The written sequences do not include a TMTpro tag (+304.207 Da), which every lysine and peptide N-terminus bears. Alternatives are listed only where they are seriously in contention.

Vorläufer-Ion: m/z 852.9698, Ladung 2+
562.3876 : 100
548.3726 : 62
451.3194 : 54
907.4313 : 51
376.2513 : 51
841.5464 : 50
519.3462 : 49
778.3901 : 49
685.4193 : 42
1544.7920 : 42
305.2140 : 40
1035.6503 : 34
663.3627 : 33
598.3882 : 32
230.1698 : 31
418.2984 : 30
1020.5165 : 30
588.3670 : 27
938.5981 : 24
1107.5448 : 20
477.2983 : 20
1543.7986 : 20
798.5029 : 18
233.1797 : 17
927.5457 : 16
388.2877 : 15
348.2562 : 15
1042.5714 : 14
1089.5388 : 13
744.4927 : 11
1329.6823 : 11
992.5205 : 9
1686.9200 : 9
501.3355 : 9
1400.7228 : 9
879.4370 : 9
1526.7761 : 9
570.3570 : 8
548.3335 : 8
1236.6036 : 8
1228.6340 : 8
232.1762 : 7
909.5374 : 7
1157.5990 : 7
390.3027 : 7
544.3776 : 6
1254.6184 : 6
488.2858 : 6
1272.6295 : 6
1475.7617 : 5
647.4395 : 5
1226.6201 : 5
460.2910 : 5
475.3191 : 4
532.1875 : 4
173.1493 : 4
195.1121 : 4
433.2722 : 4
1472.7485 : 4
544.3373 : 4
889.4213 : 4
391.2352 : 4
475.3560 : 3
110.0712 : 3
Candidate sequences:
- ATADDELSFK (confidence 0.99)
Mods: only the fixed ones; Elemental formula: C63[13C]14H123N13[15N]4O25; Theoretical neutral mass: 1703.9227 Da; Backbone bonds with an ion: 9 of 9; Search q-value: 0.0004; Source protein: Growth factor receptor-bound protein 2 (Grb2, Q60631); Position in protein: 11-20; Species: Mus musculus; Residues whose order the peaks leave open: none
What each peak is:
* 451.3194 = y(1)
* 907.4313 = b(6)
* 376.2513 = b(1)
* 778.3901 = b(5)
* 685.4193 = y(3)
* 305.2140 = intact tag
* 663.3627 = b(4)
* 598.3882 = y(2)
* 1020.5165 = b(7)
* 1107.5448 = b(8)
* 477.2983 = b(2)
* 798.5029 = y(4)
* 927.5457 = y(5)
* 348.2562 = a(1)
* 1042.5714 = y(6)
* 1089.5388 = b(8)-H2O
* 1329.6823 = y(9)
* 992.5205 = a(7)
* 879.4370 = a(6)
* 548.3335 = b(3)
* 1236.6036 = b(9)-H2O
* 1228.6340 = y(8)
* 909.5374 = y(5)-H2O
* 1157.5990 = y(7)
* 1254.6184 = b(9)
* 1226.6201 = a(9)
* 889.4213 = b(6)-H2O

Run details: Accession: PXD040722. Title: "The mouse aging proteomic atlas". Sample species: Mus musculus. Experimental condition: strain: C57BL/6J; genotype: wild type; mixed in run: ages 6, 15, 24 and 30 months. Cleaved with trypsin. Spectrometer: Orbitrap Fusion Lumos.